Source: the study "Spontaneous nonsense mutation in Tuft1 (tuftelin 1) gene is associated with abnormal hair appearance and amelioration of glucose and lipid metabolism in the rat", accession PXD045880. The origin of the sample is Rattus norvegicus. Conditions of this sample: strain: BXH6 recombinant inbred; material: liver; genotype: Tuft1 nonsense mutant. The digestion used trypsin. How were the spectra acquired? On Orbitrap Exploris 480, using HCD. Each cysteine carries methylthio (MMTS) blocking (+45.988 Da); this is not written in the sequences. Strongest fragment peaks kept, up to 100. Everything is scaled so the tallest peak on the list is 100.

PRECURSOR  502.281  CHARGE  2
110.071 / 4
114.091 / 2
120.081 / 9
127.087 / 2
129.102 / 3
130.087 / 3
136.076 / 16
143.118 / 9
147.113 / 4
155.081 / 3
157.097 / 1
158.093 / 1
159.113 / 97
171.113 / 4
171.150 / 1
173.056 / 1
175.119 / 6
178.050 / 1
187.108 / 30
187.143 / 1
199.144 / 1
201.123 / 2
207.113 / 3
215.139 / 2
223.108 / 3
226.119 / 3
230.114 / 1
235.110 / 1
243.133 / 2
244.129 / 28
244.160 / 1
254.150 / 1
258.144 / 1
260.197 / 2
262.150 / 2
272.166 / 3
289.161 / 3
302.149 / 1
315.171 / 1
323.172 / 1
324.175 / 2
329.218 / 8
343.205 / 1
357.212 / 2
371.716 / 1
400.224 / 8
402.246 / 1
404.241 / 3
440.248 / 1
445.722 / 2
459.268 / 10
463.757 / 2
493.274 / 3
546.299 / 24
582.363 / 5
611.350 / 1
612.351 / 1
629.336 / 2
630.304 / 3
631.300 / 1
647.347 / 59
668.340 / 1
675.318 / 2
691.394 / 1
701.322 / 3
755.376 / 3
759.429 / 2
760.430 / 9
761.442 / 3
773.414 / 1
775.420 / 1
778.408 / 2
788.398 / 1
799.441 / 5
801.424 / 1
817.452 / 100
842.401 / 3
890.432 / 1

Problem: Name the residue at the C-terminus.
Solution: R, that is, arginine.

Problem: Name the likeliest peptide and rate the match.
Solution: SVGLTSGINR
Posterior probability: 99%

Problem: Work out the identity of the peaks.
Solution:
ion	m/z
y1	175.119
y2	289.161
y3	402.246
y4	459.268
y5	546.299
y6	647.347
y6++	324.175
y7	760.430
y8	817.452
b2	187.108
b3	244.129
b4	357.212
y1-NH3	158.093
y6-H2O	629.336
y6-H2O++	315.171
y7-H2O++	371.716
y8-H2O	799.441
y8-H2O++	400.224
b3-H2O	226.119
b5-H2O	440.248
a2	159.113
a4	329.218
precursor-H2O++	493.274
VG-CO internal	129.102
GL-CO internal	143.118
VG internal	157.097
GL internal	171.113
LT-CO internal	187.143
LT internal	215.139
SGI internal	258.144

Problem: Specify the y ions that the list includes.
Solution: y1, y2, y3, y4, y5, y6, y7 and y8.

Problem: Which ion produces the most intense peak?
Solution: The signal at m/z 817.452 is annotated y8: the last 8 residues (GLTSGINR), charge 1+.